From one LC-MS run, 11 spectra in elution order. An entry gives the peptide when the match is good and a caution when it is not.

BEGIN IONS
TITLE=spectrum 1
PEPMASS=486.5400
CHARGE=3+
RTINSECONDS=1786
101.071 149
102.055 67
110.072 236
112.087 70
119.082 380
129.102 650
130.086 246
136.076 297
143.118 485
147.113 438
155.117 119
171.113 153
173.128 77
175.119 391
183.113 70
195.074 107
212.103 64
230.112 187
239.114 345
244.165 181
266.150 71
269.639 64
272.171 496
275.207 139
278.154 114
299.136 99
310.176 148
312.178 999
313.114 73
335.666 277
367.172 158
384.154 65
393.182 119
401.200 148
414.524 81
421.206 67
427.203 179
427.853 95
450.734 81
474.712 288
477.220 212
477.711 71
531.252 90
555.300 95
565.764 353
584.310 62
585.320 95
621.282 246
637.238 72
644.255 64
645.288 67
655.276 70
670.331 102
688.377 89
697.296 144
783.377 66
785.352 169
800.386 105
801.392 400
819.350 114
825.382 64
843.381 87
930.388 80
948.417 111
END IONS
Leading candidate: no confident match

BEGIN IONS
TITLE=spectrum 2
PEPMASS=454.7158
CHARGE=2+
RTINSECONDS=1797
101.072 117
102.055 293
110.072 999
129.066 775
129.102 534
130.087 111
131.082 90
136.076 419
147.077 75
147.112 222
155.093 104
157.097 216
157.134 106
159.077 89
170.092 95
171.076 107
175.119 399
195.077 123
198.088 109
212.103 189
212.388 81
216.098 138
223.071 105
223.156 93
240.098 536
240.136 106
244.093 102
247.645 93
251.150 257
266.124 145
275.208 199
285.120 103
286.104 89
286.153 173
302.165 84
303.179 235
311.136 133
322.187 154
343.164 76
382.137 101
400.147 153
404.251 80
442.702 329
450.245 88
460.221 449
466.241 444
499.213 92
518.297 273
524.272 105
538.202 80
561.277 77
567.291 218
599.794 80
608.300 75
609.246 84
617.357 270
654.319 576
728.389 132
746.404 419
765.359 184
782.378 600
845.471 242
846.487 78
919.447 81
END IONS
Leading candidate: unassigned
Part of the spectrum fits: VGGTSDVEVNEKK/3 at m/z 454.57, with 147.11 [y(1)]; 157.10 [b(2)]; 275.21 [y(2)]; 404.25 [y(3)]; 518.30 [y(4)]; 617.36 [y(5)]; 746.40 [y(6)]; 845.47 [y(7)]

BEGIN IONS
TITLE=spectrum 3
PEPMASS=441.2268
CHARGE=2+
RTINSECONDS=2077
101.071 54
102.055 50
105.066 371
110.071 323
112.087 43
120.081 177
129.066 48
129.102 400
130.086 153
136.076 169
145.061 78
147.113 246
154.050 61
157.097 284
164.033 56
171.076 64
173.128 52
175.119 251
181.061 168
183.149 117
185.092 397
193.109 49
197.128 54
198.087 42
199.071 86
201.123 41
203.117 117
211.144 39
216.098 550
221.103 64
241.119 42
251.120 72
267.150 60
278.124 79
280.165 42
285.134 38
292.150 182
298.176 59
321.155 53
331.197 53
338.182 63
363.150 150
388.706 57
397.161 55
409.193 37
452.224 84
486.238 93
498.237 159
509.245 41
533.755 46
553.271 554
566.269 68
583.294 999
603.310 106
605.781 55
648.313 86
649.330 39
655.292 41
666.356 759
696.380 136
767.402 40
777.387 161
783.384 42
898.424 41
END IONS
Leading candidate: SQITNYR (confidence 90%)
Fragment ions: 666.36 [y(5)]; 553.27 [y(4)]; 216.10 [b(2)]; 175.12 [y(1)]; 136.08 [imm. Y]; 777.39 [y(6)-NH3]; 199.07 [b(2)-NH3]; 452.22 [y(3)]; 338.18 [y(2)]; 388.71 [y(6)-H2O++]; 101.07 [imm. Q]; 321.16 [y(2)-NH3]; 112.09 [imm. R-NH3]; 198.09 [b(2)-H2O]; 649.33 [y(5)-NH3]

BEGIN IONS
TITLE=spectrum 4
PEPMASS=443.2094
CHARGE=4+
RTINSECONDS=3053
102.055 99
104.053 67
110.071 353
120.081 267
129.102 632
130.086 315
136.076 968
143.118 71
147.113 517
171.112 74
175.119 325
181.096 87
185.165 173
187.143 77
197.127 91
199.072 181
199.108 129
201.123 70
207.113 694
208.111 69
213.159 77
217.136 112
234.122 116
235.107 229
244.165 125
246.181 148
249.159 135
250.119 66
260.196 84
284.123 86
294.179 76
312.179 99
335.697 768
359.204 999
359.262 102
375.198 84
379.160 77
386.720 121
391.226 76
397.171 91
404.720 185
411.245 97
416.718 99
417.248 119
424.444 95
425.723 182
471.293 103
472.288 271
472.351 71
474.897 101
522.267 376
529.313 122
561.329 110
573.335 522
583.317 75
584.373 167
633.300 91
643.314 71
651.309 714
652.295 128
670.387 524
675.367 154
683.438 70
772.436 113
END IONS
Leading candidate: no reliable match

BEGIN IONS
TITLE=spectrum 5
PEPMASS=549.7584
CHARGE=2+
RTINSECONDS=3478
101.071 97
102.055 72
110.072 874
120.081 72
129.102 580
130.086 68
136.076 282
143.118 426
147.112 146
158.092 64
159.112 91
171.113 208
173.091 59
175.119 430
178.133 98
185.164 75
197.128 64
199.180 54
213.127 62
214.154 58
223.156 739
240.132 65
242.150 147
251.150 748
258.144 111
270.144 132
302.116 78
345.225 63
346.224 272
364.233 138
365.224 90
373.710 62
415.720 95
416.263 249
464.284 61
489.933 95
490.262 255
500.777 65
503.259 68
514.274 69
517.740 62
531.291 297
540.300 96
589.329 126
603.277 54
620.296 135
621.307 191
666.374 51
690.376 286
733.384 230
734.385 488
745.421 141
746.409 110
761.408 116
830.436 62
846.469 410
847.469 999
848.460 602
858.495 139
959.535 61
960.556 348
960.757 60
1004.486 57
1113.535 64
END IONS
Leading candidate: no confident match

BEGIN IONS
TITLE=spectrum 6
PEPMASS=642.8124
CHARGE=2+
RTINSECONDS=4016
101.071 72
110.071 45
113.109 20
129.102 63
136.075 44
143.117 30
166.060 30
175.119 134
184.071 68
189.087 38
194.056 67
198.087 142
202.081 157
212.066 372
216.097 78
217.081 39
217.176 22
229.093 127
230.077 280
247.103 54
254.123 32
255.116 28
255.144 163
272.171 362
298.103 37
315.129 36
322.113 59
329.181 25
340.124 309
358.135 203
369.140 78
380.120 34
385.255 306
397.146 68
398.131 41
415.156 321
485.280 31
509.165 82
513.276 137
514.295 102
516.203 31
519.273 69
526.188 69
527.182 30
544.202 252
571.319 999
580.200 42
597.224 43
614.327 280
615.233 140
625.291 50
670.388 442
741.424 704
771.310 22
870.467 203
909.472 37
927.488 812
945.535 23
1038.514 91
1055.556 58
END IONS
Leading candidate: unidentified

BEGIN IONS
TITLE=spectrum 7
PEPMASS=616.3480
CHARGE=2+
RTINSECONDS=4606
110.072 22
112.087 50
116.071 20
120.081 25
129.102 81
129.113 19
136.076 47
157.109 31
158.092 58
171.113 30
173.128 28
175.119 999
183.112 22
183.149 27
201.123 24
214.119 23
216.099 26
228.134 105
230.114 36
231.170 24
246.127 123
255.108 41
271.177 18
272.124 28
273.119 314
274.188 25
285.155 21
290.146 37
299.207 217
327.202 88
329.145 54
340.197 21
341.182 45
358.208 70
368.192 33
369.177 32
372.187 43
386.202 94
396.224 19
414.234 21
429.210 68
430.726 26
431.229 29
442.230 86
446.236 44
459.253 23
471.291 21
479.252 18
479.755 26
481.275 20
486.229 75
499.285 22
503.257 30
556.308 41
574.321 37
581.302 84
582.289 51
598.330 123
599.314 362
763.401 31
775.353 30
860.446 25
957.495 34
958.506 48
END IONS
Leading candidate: no confident match

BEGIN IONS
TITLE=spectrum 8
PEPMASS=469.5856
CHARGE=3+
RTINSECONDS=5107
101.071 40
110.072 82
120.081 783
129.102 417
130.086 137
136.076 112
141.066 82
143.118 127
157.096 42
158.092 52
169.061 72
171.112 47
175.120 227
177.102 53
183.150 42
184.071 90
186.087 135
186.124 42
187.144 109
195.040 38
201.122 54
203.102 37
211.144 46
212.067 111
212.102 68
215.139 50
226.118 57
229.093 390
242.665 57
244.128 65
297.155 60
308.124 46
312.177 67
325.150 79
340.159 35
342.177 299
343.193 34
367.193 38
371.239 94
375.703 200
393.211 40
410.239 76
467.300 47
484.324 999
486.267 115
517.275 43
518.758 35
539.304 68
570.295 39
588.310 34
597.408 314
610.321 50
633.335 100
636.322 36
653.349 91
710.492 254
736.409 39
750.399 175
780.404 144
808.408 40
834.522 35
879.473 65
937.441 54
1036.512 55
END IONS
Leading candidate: no peptide assigned

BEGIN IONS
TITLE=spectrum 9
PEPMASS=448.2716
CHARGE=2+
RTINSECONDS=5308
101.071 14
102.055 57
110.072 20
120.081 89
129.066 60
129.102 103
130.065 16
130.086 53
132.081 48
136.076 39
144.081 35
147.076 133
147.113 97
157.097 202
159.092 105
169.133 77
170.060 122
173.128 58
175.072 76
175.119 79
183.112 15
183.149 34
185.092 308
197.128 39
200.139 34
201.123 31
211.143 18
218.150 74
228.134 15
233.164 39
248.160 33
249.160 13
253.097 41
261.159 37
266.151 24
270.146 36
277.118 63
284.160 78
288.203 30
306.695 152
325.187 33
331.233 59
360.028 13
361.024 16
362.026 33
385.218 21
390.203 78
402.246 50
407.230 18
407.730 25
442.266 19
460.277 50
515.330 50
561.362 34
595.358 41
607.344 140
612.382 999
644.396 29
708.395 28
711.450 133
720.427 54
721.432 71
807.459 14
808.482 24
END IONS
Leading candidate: none found
Part of the spectrum fits: SSLFELAK/2 at m/z 447.75, with 147.11 [y(1)]; 175.07 [b(2)]; 218.15 [y(2)]; 331.23 [y(3)]; 460.28 [y(4)]; 607.34 [y(5)]; 720.43 [y(6)]; 807.46 [y(7)]

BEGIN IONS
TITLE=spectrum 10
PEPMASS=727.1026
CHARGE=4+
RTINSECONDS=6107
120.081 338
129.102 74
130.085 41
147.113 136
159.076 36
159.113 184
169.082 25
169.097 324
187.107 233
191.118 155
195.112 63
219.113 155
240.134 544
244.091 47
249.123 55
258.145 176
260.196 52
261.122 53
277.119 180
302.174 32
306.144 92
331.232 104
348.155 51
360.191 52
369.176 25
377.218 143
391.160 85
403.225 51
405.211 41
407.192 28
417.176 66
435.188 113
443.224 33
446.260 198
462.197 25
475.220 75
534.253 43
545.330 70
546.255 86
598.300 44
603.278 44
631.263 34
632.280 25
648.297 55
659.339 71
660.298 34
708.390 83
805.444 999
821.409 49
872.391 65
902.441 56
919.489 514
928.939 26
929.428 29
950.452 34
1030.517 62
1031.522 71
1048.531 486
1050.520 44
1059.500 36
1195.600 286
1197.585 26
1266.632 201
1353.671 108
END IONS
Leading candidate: not identified

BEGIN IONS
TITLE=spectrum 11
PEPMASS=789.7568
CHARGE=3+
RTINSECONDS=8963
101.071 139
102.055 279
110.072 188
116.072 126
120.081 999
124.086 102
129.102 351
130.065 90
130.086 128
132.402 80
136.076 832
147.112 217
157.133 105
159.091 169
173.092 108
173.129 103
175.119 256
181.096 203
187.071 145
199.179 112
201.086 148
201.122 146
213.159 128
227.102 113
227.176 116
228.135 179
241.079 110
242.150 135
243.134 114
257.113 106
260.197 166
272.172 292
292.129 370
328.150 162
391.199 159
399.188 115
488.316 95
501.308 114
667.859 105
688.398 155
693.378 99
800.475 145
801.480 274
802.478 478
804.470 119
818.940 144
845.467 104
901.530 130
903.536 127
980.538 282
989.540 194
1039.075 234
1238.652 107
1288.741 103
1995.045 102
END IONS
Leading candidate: unassigned

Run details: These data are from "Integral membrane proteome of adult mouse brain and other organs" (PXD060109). The sample is from Mus musculus. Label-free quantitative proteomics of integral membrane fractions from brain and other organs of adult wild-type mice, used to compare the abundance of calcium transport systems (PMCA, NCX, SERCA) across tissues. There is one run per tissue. Recorded for this sample: genotype: wild type; material: forebrain; extract: integral membrane fraction (carbonate-extracted); time: adult. Digestion protease: trypsin.